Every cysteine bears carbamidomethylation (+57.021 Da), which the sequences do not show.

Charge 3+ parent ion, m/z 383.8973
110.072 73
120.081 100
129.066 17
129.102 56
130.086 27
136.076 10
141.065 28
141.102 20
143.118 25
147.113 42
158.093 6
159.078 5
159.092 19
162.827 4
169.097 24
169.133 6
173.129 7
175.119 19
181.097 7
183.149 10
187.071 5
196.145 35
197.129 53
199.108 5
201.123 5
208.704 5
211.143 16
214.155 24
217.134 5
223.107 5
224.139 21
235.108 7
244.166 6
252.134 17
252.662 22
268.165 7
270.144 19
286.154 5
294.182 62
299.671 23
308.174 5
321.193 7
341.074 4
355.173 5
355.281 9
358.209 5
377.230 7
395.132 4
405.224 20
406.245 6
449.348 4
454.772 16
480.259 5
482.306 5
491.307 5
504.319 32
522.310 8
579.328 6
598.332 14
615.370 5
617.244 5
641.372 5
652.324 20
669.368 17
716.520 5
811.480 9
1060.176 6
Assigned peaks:
ion	m/z
imm. F	120.081
imm. H	110.072
y2	294.182
y1-H2O	129.102
y1	147.113
y4	504.319
y1-NH3	130.086
a2	214.155
PA internal	169.097
y4 2+	252.662
b2-H2O	224.139
PAVH internal	405.224
PA-CO internal	141.102
LP internal	211.143
y8 2+	454.772
LP-CO internal	183.149
y7	811.480
y5 2+	321.193
PAV internal	268.165
y7 2+	406.245
y5	641.372
AVH internal	308.174
Putative peptide: QLPAVHPIFK [99%]
Calculated monoisotopic mass: 1148.6706 Da; Cleavages seen: 6 of 9; Source protein: Polyunsaturated fatty acid 5-lipoxygenase (ALOX5, P09917); Position in protein: 386-395; Species: Homo sapiens; Neutral mass: 1148.670 Da

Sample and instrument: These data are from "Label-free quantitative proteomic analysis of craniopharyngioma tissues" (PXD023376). Organism: Homo sapiens. Label-free proteomic comparison of the two craniopharyngioma subtypes, adamantinomatous (ACP) and papillary (PCP), using frozen tumor tissue. Six ACP and six PCP tumors were each analysed by single-run LC-MS/MS to find subtype-associated protein changes. Cleavage enzyme: trypsin. Fragmentation by HCD; spectra measured on Q Exactive Plus.